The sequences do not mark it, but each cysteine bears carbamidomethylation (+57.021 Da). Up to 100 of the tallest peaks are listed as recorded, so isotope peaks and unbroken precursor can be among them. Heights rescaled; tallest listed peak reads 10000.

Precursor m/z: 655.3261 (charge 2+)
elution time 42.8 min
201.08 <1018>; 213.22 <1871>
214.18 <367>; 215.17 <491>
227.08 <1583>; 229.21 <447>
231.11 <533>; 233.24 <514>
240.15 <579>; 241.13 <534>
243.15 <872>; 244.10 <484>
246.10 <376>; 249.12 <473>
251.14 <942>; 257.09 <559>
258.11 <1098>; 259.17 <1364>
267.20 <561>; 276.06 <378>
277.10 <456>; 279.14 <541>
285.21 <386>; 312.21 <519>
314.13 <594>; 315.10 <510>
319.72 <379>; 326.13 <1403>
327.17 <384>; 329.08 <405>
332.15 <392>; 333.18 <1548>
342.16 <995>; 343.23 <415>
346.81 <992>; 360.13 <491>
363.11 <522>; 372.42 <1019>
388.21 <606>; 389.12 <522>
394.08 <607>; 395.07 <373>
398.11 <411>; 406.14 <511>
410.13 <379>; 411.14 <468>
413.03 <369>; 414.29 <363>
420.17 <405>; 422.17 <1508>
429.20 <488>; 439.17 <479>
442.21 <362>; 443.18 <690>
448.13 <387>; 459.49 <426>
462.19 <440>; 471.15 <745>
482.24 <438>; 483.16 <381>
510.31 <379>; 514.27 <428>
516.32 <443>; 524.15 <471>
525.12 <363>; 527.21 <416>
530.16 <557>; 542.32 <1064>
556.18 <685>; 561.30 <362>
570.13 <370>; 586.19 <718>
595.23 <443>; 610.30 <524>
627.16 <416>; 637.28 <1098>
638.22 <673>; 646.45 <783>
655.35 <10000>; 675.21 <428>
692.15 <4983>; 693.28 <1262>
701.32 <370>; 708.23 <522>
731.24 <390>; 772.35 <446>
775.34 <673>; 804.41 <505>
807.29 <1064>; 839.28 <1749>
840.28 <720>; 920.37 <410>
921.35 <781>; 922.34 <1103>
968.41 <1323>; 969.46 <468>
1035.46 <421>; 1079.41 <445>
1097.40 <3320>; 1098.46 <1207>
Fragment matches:
  692.15 y6
  1097.40 y9
  213.22 b2
  839.28 y7
  333.18 y3
  968.41 y8
  693.28 y6 isotope
  1098.46 y9 isotope
  342.16 b3
  346.81 y6^2+
  646.45 parent-H2O^2+
  471.15 b4
  840.28 y7 isotope
  443.18 a4
  314.13 a3
  969.46 y8 isotope
  595.23 y5
  448.13 y4
  246.10 y2
Rank 1: VIEEFPFDSAR [99%]
Mods: none
Mass error: +2.0 ppm
Intensity explained: 30%
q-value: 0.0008
Organism: Bacillus subtilis
Precursor neutral mass: 1308.638 Da
Order taken from the database: V1-I2, A10-R11

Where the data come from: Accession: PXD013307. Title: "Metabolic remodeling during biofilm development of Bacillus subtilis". Sample species: Bacillus subtilis subsp. subtilis NCIB 3610 = ATCC 6051 = DSM 10. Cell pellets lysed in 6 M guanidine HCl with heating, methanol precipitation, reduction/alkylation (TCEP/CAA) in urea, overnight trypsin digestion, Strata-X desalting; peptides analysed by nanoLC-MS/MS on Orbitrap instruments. The enzyme used for digestion was trypsin. The experiment used HCD for fragmentation. Fragment masses are of low resolution, good to about 0.5 m/z.